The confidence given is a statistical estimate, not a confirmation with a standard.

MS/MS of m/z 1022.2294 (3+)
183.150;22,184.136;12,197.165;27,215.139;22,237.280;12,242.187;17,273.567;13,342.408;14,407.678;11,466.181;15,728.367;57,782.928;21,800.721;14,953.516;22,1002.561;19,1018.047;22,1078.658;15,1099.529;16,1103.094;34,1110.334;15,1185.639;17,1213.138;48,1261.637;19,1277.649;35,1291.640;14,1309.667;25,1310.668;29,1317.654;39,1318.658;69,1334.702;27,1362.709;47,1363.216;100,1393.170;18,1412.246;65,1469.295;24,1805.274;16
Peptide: KIVGLEGYGLEIVERVPLEIEPNEVNR, 90%
Modifications: none | Molecular formula: C137H226N36O43 | Calculated mass: 3063.6605 Da | Precursor error: +1.9 ppm | Explained intensity: 56% | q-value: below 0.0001 | Taxon: Chlorobaculum tepidum | Order taken from the database: K1-I2, G4-L5, G7-Y8, G9-L10, I12-E14, R15-V16, P17-L18, E19-E21, P22-R27
Fragment annotation: 242.187 b2 | 728.367 y6 | 782.928 y13++ | 953.516 y16++ | 1018.047 y17++ | 1099.529 y9 | 1103.094 y19++ | 1213.138 y21++ | 1277.649 y22++ | 1291.640 y11-H2O | 1309.667 y11 | 1310.668 y11 iso1 | 1362.709 y24++ | 1363.216 y24++ iso1 | 1412.246 y25++

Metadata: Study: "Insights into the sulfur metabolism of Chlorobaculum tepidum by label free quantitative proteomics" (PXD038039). Sample: Chlorobaculum tepidum TLS. Recorded for this sample: material: whole cell lysate; time: 40 hours post incubation. enzyme=trypsin. Ion dissociation was performed by HCD.